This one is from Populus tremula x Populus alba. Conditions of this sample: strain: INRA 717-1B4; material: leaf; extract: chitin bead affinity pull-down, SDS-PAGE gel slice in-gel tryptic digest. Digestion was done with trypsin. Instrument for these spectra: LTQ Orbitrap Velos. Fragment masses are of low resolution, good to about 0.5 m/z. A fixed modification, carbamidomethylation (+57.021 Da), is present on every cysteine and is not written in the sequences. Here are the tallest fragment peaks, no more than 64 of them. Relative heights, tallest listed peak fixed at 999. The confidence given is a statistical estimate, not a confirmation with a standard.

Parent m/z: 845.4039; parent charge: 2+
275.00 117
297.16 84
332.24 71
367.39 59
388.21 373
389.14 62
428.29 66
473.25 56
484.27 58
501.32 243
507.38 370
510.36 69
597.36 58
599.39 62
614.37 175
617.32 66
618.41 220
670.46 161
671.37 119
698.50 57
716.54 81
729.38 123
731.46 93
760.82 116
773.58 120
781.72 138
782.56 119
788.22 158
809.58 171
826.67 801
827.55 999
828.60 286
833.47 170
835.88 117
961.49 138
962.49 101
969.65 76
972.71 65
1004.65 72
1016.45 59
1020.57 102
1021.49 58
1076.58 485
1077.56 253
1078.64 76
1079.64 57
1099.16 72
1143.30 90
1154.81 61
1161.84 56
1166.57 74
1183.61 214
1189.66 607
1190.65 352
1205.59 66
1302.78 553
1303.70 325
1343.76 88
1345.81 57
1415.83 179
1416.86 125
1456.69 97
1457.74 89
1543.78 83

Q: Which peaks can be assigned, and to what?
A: 388.21 b3, 389.14 b3 iso1, 473.25 a4, 484.27 b4-NH3, 501.32 b4, 507.38 y4, 597.36 b5-NH3, 614.37 b5, 670.46 y5, 729.38 b6, 833.47 y6, 961.49 y7, 962.49 y7 iso1, 1020.57 b8, 1021.49 b8 iso1, 1076.58 y8, 1077.56 y8 iso1, 1166.57 b9-NH3, 1183.61 b9, 1189.66 y9, 1190.65 y9 iso1, 1302.78 y10, 1303.70 y10 iso1, 1343.76 b10, 1415.83 y11, 1416.86 y11 iso1, 1456.69 b11, 1457.74 b11 iso1, 1543.78 b12

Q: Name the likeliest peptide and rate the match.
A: NCIIIDQYYCLSK, almost certain, 99%

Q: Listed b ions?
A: b3, b4, b5, b6, b8, b9, b10, b11 and b12.

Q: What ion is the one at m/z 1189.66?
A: The m/z 1189.66 peak is y9, meaning the last 9 residues (IDQYYCLSK), charge 1+.

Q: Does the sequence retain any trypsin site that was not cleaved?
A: No site was missed.